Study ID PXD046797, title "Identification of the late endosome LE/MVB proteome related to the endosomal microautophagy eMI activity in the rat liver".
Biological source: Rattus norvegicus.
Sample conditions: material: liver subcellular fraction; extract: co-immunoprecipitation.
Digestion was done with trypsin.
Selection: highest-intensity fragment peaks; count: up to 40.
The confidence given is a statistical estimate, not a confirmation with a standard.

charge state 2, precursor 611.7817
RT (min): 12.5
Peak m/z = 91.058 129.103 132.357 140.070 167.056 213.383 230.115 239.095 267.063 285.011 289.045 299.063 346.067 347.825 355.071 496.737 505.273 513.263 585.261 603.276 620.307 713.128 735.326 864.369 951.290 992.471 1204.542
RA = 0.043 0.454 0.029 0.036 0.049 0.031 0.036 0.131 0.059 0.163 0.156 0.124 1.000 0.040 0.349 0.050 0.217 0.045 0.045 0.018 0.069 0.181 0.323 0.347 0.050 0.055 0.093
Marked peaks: 505.27 -> y5 | 620.31 -> y6 +D | 735.33 -> y7 +D | 864.37 -> y8 +E | 992.47 -> y9 +K | 496.74 -> y9++ | 230.12 -> TAG internal
Top candidate: ETKEDDTAGTR
Assignment confidence: high, 99%
Not ruled out: none in contention
PTMs: none | Molecular formula: C47H79N15O23 | Monoisotopic mass: 1221.5473 Da | Mass error: +1.2 ppm | Backbone bonds with an ion: 5 of 10 | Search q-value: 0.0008 | Protein: Dihydropyrimidinase (Dpys, Q63150) | Location: 504-514 | Neutral mass: 1221.549 Da